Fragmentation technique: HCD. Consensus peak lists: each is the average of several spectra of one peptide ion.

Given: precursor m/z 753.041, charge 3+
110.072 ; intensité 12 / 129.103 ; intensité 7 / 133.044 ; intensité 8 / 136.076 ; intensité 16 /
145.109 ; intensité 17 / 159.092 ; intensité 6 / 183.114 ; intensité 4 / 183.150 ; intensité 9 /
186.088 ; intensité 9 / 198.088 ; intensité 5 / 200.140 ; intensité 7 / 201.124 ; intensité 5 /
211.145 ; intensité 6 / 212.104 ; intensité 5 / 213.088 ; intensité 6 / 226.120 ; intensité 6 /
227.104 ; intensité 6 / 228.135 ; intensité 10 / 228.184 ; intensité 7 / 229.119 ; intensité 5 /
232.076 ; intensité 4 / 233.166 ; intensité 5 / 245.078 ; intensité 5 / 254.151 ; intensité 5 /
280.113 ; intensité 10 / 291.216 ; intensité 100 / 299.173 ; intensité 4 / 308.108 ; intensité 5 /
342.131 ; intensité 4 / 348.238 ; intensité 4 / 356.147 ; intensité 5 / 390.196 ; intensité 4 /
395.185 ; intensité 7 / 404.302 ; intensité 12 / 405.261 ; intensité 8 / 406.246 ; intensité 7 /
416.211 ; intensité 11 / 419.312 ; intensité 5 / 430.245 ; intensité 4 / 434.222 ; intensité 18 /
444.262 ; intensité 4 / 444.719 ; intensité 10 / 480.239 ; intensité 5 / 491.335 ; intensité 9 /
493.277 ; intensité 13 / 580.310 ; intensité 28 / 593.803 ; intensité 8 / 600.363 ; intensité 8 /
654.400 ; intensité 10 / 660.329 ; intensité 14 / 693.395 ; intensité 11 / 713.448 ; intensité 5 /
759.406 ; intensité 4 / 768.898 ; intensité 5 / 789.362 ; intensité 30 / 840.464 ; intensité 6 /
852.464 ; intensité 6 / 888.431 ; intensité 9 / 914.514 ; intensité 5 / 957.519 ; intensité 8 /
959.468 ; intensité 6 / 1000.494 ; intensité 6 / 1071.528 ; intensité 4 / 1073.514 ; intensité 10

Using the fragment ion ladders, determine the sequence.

From precursor m/z 753.041 and charge 3+, the neutral mass comes to 2256.101 Da.

The y ladder begins at 19.018 (water plus a proton) and is read from the C-terminus:
y1 291.216: +272.198 = K(+144.10)
y2 406.246: +115.030 = D
y3 493.277: +87.031 = S
y4 580.310: +87.033 = S
y5 693.395: +113.085 = L/I
y6 840.464: +147.069 = F
y 1000.494: +160.030 = a gap, perhaps C + G
y 1071.528: +71.034 = A
Taking the last y ion from MH+ leaves 1185.58 = an open gap

b-ion ladder, read starting at the N-terminus, from a single proton (1.007):
b 434.222: +433.215 = an open gap
b 789.362: +355.140 = an open gap
b 888.431: +99.069 = V
b 959.468: +71.037 = A
b 1073.514: +114.046 = N

b 1073.514 plus y 1071.528 differs from the neutral mass plus two protons by 113.07 = L/I

Together the steps give (433.215 Da)(355.140 Da)VANLA(160.030 Da)FLSSDK[iTRAQ4plex], with each open stretch written as its mass. L = Leu or Ile.

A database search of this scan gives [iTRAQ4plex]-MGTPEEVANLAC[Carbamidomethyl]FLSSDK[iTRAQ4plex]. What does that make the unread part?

Gap 433.215 -> [iTRAQ4plex]-MGT (433.212)
Gap 355.140 -> PEE (355.138)
Gap 160.030 -> C[Carbamidomethyl] (160.031)
Whole peptide: calculated 2256.101 Da, measured 2256.101.

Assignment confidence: 0.99
Fragment annotation: imm. C(cam) = 133.04; whole tag = 145.11; internal-LS-H2O = 183.11; internal-AN = 186.09; internal-NL-CO = 200.14; internal-LS = 201.12; internal-PE = 227.10; internal-NL = 228.14; internal-EV = 229.12; internal-AC[Carbamidomethyl] = 232.08; internal-C[Carbamidomethyl]F-CO = 280.11; y1 = 291.22; internal-ANL = 299.17; internal-C[Carbamidomethyl]F = 308.11; internal-PEE = 356.15; y2 = 406.25; b3-H2O = 416.21; b3 = 434.22; y3 = 493.28; y4 = 580.31; y5 = 693.40; b6 = 789.36; y6 = 840.46; b7 = 888.43; b8 = 959.47; y7 = 1000.49; y8 = 1071.53; b9 = 1073.51